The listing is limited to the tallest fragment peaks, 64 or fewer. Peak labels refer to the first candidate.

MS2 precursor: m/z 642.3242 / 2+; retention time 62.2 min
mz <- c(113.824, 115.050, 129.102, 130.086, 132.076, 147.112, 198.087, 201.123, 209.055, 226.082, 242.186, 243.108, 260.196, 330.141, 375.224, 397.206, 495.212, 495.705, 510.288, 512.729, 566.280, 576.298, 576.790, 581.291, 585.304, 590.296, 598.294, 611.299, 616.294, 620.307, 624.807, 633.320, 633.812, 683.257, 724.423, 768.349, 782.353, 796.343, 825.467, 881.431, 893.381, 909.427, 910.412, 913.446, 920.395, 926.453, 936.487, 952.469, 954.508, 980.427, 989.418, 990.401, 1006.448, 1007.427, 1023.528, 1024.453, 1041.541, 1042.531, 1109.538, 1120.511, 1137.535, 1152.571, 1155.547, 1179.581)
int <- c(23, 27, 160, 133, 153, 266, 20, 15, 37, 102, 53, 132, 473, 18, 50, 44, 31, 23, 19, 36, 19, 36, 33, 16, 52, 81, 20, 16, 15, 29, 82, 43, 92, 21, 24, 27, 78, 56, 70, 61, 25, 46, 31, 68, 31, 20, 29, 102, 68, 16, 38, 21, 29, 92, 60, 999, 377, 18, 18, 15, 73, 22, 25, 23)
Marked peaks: -
Candidates: not identified

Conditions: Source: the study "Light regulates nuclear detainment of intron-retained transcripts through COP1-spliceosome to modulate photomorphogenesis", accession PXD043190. The sample comes from Arabidopsis thaliana. Sample conditions: genotype: DCS2 overexpression (YFP tag); treatment: immunoprecipitation bait DCS2 (YFP tag). Digested with trypsin. Mass spectrometer: Orbitrap Fusion. Fragmentation method: HCD.